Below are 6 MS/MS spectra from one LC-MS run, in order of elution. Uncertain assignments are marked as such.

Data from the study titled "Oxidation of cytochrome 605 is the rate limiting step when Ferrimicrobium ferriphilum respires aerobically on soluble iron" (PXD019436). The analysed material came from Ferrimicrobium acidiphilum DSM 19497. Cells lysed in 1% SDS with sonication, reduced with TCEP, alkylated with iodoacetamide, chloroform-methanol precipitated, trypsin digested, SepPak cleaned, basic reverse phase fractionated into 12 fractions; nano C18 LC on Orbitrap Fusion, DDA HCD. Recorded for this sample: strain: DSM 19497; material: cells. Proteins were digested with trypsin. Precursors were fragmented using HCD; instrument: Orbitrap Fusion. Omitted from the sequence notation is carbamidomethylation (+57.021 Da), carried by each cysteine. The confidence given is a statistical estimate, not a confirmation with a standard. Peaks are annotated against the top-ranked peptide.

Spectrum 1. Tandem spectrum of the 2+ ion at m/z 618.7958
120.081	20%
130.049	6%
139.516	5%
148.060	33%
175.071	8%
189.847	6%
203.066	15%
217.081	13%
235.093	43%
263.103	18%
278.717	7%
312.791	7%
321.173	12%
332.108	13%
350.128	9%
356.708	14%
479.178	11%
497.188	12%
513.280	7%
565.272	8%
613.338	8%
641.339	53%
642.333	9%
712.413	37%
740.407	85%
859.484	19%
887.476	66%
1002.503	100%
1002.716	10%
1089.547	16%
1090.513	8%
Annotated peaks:
148.06  y_1 +E
235.09  y_2 +S
497.19  y_4 +FD
513.28  b_4
641.34  b_5 +Q
321.17  b_5²⁺
740.41  b_6 +V
887.48  b_7 +F
1002.50  b_8 +D
1089.55  b_9 +S
130.05  y_1-H2O
217.08  y_2-H2O
332.11  y_3-H2O
479.18  y_4-H2O
712.41  a_6
859.48  a_7
175.07  DS-CO internal
203.07  DS internal
263.10  FD internal
120.08  imm(F)
Top hit: LRDQQVFDSE (99%)
Precursor mass error: -1.0 ppm
Explained intensity: 87%
Backbone bonds with an ion: 6 of 9
Cleavage: one end was not made by the enzyme
Residues the ladder does not order: L1-Q4

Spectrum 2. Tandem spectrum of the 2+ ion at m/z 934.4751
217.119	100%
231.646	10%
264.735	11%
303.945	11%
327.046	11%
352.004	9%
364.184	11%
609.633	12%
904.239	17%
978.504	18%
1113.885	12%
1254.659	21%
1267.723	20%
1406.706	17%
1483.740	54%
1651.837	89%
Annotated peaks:
217.12  y_2 +PT
1254.66  b_11
1483.74  b_13 +ND
1651.84  b_15 +PA
Top hit: LLEQ[Deamidated]LTIAHYANDPAPT (40%); or LLEQLTIAHYAN[Deamidated]DPAPT (10%)

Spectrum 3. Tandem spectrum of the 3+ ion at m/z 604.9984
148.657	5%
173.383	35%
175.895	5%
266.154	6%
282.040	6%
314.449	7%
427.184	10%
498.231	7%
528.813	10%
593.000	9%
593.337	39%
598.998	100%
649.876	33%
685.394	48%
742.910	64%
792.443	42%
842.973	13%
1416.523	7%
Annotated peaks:
528.81  y_8²⁺
593.34  y_9²⁺ +Q[Deamidated]
649.88  y_10²⁺ +L
685.39  y_11²⁺ +A
742.91  y_12²⁺ +D
792.44  y_13²⁺ +V
842.97  y_14²⁺ +T
427.18  b_4-NH3
599.00  prec-H2O³⁺
Top hit: QTVDALQ[Deamidated]LEIQELRR (90%); or QTVDALQLEIQ[Deamidated]ELRR (10%)
Precursor mass error: -0.4 ppm
Explained intensity: 80%
Backbone bonds with an ion: 7 of 14
Residues the ladder does not order: L8-R15

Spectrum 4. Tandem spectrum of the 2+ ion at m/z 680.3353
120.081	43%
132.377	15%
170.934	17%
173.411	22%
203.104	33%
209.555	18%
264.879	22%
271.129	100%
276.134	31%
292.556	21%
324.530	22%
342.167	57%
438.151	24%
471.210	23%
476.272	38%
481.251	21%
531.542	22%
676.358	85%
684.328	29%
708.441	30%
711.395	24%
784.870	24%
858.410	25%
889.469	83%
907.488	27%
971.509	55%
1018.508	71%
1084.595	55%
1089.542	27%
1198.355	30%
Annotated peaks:
476.27  y_4
676.36  y_6 +AE
889.47  y_8 +NV
1018.51  y_9 +E
1089.54  y_10 +A
271.13  b_2 +[Formyl]-EL
342.17  b_3 +A
471.21  b_4 +E
684.33  b_6 +NV
Top hit: [Formyl]-ELAENVAESLEK (40%)

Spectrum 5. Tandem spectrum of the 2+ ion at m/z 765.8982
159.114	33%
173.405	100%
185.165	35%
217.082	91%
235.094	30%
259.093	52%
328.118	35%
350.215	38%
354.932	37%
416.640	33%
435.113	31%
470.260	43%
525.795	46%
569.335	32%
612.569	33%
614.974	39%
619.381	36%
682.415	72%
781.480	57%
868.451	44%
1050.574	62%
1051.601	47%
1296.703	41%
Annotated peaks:
235.09  y_2 +ES
569.34  b_6
682.42  b_7 +L
781.48  b_8 +V
1296.70  b_13
217.08  y_2-H2O
1050.57  b_11-H2O
185.17  a_2
Top hit: VLGALDLVAESVEES (90%)
Precursor mass error: -0.4 ppm
Explained intensity: 39%
Backbone bonds with an ion: 4 of 14
Cleavage: one end was not made by the enzyme
Residues the ladder does not order: V1-D6, A9-E13, E14-S15

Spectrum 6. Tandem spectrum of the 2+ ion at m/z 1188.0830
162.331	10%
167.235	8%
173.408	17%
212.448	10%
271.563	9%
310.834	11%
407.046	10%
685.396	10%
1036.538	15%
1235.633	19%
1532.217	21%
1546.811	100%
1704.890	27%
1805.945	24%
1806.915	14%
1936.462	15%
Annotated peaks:
1036.54  y_10
1235.63  y_12 +QA
1546.81  y_15 +PTL
1704.89  y_17 +GT
1805.95  y_18 +T
Top hit: FMYQTGTPTLQAQ[Deamidated]VEAFATAAK (50%); or FMYQTGTPTLQ[Deamidated]AQVEAFATAAK (5%)